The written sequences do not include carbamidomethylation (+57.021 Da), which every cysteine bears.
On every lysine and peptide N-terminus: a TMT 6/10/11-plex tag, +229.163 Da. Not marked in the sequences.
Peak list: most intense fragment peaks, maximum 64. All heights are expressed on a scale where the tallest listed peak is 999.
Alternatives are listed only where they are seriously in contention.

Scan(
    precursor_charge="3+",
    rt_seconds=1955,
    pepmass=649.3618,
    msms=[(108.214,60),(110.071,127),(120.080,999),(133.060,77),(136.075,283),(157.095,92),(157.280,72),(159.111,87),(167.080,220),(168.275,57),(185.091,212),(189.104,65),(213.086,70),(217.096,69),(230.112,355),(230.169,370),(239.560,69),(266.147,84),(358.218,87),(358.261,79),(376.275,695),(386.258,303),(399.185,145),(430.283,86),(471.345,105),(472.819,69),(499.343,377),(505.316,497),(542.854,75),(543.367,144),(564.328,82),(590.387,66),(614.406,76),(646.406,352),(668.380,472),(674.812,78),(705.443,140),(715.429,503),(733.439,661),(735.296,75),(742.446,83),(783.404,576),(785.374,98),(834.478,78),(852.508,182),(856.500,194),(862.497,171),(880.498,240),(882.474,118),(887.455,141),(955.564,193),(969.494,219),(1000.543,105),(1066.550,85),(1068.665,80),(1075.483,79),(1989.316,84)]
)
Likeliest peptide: GVIFSFPSVDYEK
Confidence in the match: secure
Also possible: nothing close
Modified residues: only the fixed ones
Elemental formula: C87[13C]8H142N16[15N]2O25
Precursor error: +1.7 ppm
Share of listed intensity explained: 72%
Bond coverage: 11 of 12
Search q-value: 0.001
Order taken from the database: G1-V2
Fragment matches: 376.275 = y1; 505.316 = y2; 668.380 = y3; 783.404 = y4; 882.474 = y5; 969.494 = y6; 1066.550 = y7; 386.258 = b2; 499.343 = b3; 646.406 = b4; 733.439 = b5; 880.498 = b6; 715.429 = b5-H2O; 862.497 = b6-H2O; 358.261 = a2; 471.345 = a3; 705.443 = a5; 852.508 = a6; 157.095 = int. PS-CO; 167.080 = int. PS-H2O; 185.091 = int. PS; 399.185 = int. PSVD; 120.080 = imm(F); 136.075 = imm(Y); 230.169 = tag ion

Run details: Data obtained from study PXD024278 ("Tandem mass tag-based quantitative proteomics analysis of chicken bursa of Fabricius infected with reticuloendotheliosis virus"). The sample comes from Gallus gallus. Enzymatic digestion was performed using trypsin. MS2 spectra: HCD, acquired on Q Exactive Plus.